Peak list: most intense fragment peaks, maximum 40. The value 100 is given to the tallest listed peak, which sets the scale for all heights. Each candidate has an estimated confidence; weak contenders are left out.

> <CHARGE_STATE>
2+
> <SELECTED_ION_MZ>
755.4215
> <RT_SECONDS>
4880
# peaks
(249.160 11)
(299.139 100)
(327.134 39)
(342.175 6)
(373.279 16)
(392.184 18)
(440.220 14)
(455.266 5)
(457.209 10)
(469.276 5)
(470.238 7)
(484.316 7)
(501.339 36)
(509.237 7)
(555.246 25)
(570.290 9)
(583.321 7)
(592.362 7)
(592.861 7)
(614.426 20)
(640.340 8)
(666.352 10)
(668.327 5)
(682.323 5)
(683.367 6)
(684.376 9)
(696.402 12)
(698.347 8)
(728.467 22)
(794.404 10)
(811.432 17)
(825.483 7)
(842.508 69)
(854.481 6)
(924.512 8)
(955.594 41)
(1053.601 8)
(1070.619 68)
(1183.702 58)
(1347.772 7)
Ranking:
1) YYLDLNNIQLLK | near certain, 99%
PTMs: none; Formula: C71H112N16O20; Mass error: +3.0 ppm; Matched intensity: 79%; Bonds covered: 8 of 11; Neutral mass: 1508.828 Da; Stretches of unproven order: L10-K12
Identified fragments: 373.28 y3+ +LLK | 501.34 y4+ +Q | 614.43 y5+ +I | 728.47 y6+ +N | 842.51 y7+ +N | 955.59 y8+ +L | 1070.62 y9+ +D | 1183.70 y10+ +L | 592.36 y10++ | 327.13 b2+ +YY | 440.22 b3+ +L | 555.25 b4+ +D | 668.33 b5+ +L | 484.32 y4-NH3+ | 825.48 y7-NH3+ | 1053.60 y9-NH3+ | 299.14 a2+ | 342.18 internal LNN | 392.18 internal YLD | 469.28 internal NIQL | 470.24 internal NNIQ | 592.86 y10++ isotope

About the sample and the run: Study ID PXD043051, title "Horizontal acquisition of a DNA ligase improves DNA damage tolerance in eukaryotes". Source organism: Adineta vaga. Recorded for this sample: material: whole animal soluble protein extract. For digestion, trypsin was used. The instrument in this experiment was timsTOF Pro.